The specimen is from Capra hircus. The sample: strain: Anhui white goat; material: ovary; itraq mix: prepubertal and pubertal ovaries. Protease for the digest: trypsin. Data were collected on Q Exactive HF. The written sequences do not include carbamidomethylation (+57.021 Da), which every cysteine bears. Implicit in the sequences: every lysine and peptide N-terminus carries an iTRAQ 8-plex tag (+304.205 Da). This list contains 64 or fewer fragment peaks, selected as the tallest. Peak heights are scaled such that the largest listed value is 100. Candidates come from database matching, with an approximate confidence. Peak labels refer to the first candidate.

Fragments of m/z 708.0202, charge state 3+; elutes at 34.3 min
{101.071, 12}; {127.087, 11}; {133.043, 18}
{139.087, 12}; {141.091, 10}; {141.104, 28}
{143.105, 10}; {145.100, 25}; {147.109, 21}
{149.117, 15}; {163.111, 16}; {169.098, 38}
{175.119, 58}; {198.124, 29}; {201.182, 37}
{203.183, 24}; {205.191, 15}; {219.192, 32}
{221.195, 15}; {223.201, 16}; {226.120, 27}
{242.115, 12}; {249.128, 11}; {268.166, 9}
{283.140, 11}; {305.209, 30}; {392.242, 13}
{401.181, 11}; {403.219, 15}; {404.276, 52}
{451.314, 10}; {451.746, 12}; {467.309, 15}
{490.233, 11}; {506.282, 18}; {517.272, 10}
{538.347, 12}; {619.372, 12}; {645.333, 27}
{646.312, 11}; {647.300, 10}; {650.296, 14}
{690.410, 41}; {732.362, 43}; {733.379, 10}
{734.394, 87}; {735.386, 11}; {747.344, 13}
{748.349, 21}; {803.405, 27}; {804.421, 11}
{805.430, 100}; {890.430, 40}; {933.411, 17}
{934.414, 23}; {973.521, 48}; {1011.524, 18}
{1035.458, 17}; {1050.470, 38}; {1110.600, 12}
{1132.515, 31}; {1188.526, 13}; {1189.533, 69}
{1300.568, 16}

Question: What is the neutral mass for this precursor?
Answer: 2121.039 Da = 3 × (m/z − 1.00728).

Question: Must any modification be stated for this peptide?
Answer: The answer is no.

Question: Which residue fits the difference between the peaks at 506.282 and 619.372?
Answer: Gap: 113.090 | Match: leucine or isoleucine (L/I) | Residue mass: 113.084

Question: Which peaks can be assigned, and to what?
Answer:
m/z 175.119: y1
m/z 517.272: y4
m/z 645.333: y6
m/z 732.362: y7
m/z 803.405: y8
m/z 890.430: y9
m/z 1050.470: y10
m/z 392.242: b1
m/z 506.282: b3
m/z 619.372: b4
m/z 734.394: b5
m/z 805.430: b6
m/z 973.521: b8
m/z 401.181: y3-NH3
m/z 1132.515: y11-NH3
m/z 268.166: internal PAV
m/z 101.071: immonium Q
m/z 133.043: immonium C(cam)

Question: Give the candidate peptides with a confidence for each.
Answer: SGGLDAPAVCSASGAVQDR
Estimated probability: 99%

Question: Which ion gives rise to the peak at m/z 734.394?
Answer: Identity of m/z 734.394: b5 - the first 5 residues (SGGLD), charge 1+.

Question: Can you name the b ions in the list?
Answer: b1, b3, b4, b5, b6 and b8.

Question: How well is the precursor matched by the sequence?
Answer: Theoretical m/z 708.0215; mass error -1.9 ppm.